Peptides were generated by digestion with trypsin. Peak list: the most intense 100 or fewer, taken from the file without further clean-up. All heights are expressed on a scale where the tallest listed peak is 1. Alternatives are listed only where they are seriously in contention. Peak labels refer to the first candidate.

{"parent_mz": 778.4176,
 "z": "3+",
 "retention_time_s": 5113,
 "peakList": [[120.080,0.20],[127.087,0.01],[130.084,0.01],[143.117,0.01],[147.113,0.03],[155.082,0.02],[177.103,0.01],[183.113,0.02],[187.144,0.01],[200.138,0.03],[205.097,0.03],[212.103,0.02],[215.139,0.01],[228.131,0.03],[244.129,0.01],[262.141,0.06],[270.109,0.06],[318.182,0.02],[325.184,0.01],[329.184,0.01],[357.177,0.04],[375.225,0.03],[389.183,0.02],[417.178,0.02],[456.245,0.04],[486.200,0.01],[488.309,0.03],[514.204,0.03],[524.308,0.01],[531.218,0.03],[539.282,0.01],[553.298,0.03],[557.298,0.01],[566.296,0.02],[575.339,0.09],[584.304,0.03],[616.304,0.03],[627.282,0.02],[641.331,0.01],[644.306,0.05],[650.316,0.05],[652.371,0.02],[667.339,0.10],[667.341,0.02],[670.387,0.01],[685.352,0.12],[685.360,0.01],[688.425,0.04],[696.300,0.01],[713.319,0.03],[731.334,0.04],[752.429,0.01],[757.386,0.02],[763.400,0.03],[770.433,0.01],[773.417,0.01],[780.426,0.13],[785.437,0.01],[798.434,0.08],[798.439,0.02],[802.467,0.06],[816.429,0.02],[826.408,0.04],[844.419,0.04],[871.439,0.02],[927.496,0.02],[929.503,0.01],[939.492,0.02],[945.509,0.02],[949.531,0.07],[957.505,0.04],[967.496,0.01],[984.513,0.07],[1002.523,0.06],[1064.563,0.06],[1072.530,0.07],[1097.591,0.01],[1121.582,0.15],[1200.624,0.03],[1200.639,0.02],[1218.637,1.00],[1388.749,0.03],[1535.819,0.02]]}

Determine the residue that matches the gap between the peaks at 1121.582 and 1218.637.
The two peaks differ by 97.055; this matches proline (P), residue mass 97.053.

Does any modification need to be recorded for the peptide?
No modification to report.

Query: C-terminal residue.
K (lysine).

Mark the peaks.
120.080 [imm. F] | 127.087 [PG-CO internal] | 130.084 [y1-NH3] | 147.113 [y1] | 155.082 [PG internal] | 177.103 [FG-CO internal] | 187.144 [TI-CO internal] | 200.138 [a2] | 205.097 [FG internal] | 215.139 [TI internal] | 228.131 [b2] | 244.129 [y2-H2O] | 262.141 [y2] | 270.109 [PGD internal] | 318.182 [IFG internal] | 329.184 [a3] | 357.177 [b3] | 375.225 [y3] | 417.178 [PGDF internal] | 456.245 [b4] | 488.309 [y4] | 531.218 [PGDFN internal] | 566.296 [b5-H2O] | 575.339 [y5] | 584.304 [b5] | 644.306 [PGDFNL internal] | 667.341 [b6-H2O] | 685.352 [b6] | 688.425 [y6] | 780.426 [b7-H2O] | 785.437 [y7-NH3] | 798.434 [b7] | 802.467 [y7] | 816.429 [y15-NH3²⁺] | 927.496 [b8-H2O] | 939.492 [y17²⁺] | 945.509 [b8] | 949.531 [y8] | 984.513 [b9-H2O] | 1002.523 [b9] | 1064.563 [y9] | 1097.591 [b10-H2O] | 1121.582 [y10] | 1200.624 [y11-H2O] | 1218.637 [y11] | 1388.749 [y13] | 1535.819 [y14]

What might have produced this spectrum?
QVEVQTIFGLPGDFNLSLLDK
Assignment confidence: very strong

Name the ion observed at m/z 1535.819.
The ion y14 accounts for m/z 1535.819: the last 14 residues (FGLPGDFNLSLLDK), charge 1+.

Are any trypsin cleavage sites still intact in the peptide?
No, none.